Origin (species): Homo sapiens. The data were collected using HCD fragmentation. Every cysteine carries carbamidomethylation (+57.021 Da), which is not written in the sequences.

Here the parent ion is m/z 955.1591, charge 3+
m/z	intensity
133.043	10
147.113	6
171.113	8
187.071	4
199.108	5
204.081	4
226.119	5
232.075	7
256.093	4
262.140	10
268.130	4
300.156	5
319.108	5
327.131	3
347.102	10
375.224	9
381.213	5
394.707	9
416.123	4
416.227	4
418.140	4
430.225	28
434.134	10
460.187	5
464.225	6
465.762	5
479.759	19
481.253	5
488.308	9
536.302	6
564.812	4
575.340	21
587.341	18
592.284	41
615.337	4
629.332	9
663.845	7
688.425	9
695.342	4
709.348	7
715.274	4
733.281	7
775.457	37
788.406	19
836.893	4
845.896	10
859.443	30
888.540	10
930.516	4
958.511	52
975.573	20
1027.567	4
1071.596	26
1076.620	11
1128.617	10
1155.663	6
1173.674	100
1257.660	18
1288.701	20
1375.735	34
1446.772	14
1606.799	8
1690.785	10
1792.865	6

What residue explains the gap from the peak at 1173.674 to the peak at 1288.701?
Gap: 115.027 | Match: aspartate (D) | Residue mass: 115.027

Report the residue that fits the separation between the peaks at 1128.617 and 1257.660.
A residue mass of 129.043, that of glutamate (E), matches the observed gap of 129.043.

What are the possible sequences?
1. PQTHQPVAVLGECASDPTSISLSLLDK (0.99)

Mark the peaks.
{"immonium C(cam)": 133.04, "y1": 147.11, "internal-VA": 171.11, "internal-GE": 187.07, "internal-PT": 199.11, "internal-CA-CO": 204.08, "b2": 226.12, "internal-CA": 232.08, "y2": 262.14, "internal-LGE": 300.16, "internal-CAS": 319.11, "internal-GEC": 347.10, "y3": 375.22, "b7 2+": 394.71, "internal-GECA": 418.14, "b8 2+": 430.23, "internal-CASD": 434.13, "internal-LGEC": 460.19, "b4": 464.23, "b9 2+": 479.76, "y4": 488.31, "b10 2+": 536.30, "b11 2+": 564.81, "y5": 575.34, "y11 2+": 587.34, "b5": 592.28, "b12 2+": 629.33, "y6": 688.43, "b13 2+": 709.35, "y7": 775.46, "b7": 788.41, "b16-H2O 2+": 836.89, "b16 2+": 845.90, "b8": 859.44, "y8": 888.54, "a9": 930.52, "b9": 958.51, "y9": 975.57, "b10": 1071.60, "y10": 1076.62, "b11": 1128.62, "y11-H2O": 1155.66, "y11": 1173.67, "b12": 1257.66, "y12": 1288.70, "y13": 1375.74, "y14": 1446.77, "y15": 1606.80, "b16": 1690.79, "y17": 1792.87}

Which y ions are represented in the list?
y1, y2, y3, y4, y5, y6, y7, y8, y9, y10, y11, y12, y13, y14, y15 and y17.

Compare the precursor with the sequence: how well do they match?
Theory gives m/z 955.1551; the error is then +4.2 ppm.

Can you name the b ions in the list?
b2, b4, b5, b7, b8, b9, b10, b11, b12, b13 and b16.